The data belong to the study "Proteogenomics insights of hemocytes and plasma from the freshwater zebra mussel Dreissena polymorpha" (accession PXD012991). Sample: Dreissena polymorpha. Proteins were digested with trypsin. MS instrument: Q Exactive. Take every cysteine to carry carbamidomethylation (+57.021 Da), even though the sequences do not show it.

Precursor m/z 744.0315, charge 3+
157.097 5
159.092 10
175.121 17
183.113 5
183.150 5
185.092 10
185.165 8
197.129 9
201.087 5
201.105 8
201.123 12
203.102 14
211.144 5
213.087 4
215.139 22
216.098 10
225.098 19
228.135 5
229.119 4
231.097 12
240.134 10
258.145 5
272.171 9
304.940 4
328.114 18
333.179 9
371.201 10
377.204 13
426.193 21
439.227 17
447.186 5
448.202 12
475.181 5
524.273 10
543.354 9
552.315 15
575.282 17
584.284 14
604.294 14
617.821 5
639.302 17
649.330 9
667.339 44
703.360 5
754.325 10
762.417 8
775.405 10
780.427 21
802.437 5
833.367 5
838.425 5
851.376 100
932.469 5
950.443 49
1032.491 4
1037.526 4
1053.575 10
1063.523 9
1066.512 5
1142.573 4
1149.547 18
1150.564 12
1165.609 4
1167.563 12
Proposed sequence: HSTIIDIGDNTIVPDDFTEK 99%
Modified residues: none
Molecular formula: C97H152N24O36
Mass error: -3.3 ppm
Bonds covered: 13 of 19
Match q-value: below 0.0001
From protein: EF-hand domain-containing protein (DPMN_154552, A0A9D4FNP6)
Location: 160-179
Assigned peaks:
int. PD-CO	185.092
int. VP	197.129
int. ID-CO	201.123
int. TE-CO	203.102
int. PD	213.087
int. TI	215.139
int. NT	216.098
b2	225.098
int. ID	229.119
int. TE	231.097
y2-H2O	258.145
int. PDD	328.114
y3	377.204
y7++	426.193
b4	439.227
int. PDDF	475.181
y4	524.273
b5	552.315
b11-H2O++	575.282
b11++	584.284
y5	639.302
b6-H2O	649.330
b6	667.339
y6	754.325
b7-H2O	762.417
b7	780.427
y7-H2O	833.367
y7	851.376
y8	950.443
y9	1063.523
b10	1066.512
b11-H2O	1149.547
b11	1167.563